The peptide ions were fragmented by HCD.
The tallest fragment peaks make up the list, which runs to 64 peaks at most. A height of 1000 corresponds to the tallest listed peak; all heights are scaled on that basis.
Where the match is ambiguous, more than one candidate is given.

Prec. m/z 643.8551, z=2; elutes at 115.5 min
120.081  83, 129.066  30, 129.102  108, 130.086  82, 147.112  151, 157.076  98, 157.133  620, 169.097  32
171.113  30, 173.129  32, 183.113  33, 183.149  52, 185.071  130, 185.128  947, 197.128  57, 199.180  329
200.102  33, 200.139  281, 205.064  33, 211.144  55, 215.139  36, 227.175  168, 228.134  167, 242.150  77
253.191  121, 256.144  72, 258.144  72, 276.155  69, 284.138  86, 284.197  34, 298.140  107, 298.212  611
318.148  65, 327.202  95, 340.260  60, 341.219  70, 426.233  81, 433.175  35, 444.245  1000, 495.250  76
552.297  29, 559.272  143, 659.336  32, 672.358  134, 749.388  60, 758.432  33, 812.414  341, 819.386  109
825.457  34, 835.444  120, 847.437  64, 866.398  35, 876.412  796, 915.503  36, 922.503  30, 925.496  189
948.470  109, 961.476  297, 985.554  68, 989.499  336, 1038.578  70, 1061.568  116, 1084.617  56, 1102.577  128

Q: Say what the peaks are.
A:
444.245 y4
185.128 b2
876.412 y8
157.133 a2
298.212 b3
812.414 y8-CH4SO
989.499 y9
199.180 internal IL-CO
925.496 y9-CH4SO
227.175 internal IL
147.112 y1
559.272 y5
672.358 y6
1102.577 y10
819.386 y7
129.102 y1-H2O
298.140 internal PAE
130.086 y1-NH3
426.233 y4-H2O
495.250 y9^2
258.144 y2-H2O
1038.578 y10-CH4SO
276.155 y2
318.148 internal LGM[+15.9949]
340.260 internal ILL
433.175 internal GM[+15.9949]LD
284.197 internal LLG
825.457 b8-H2O
205.064 internal GM[+15.9949]
169.097 internal PA
171.113 internal LG
922.503 b9-H2O

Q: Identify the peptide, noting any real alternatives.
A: AILLGM[+15.9949]LDPAEK
Match confidence: 99%
Lower-ranked matches: -

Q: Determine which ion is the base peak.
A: Peak m/z 444.245 -> y4: the last 4 residues (PAEK), charge 1+.

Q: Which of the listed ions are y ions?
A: y1, y2, y4, y5, y6, y7, y8, y9 and y10.